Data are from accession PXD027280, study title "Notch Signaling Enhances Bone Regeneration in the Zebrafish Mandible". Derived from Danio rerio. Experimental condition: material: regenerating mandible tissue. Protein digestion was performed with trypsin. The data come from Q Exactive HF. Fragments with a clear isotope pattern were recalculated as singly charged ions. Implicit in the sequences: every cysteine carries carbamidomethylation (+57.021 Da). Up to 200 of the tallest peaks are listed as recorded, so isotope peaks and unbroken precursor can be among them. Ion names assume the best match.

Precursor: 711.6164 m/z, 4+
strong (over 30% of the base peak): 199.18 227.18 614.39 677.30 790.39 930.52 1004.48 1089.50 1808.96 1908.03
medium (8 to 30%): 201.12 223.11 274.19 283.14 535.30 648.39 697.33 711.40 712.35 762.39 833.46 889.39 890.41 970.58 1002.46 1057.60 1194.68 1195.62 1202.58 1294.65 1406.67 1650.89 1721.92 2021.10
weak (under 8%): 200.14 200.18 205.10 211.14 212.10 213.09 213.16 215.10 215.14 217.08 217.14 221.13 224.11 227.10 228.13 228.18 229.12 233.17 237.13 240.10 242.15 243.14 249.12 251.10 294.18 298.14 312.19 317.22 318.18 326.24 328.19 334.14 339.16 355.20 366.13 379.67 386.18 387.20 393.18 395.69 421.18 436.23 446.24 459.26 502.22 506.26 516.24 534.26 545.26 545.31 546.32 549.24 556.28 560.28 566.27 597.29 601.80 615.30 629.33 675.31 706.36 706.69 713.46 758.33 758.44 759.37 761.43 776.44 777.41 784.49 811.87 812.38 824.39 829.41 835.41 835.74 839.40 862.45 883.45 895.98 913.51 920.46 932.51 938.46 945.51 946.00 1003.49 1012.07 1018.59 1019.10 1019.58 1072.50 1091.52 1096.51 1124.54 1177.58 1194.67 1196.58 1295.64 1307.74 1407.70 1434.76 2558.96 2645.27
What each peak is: 436.23 -> y3 +NFR, 535.30 -> y4 +V, 648.39 -> y5 +I, 776.44 -> y6 +Q, 833.46 -> y7 +G, 930.52 -> y8 +P, 1434.76 -> y12, 251.10 -> b2 +SY, 366.13 -> b3 +D, 824.39 -> b7, 883.45 -> b15-NH3++, 1195.62 -> b21-H2O++, 223.11 -> a2, 224.11 -> a2 13C
Best hit: SYDPLTFIQTDKPIYMPGQIVNFR
How sure: 90%
Monoisotopic mass: 2842.4364 Da; Precursor mass error: +0.0 ppm; Bonds covered: 10 of 23; Measured neutral mass: 2842.436 Da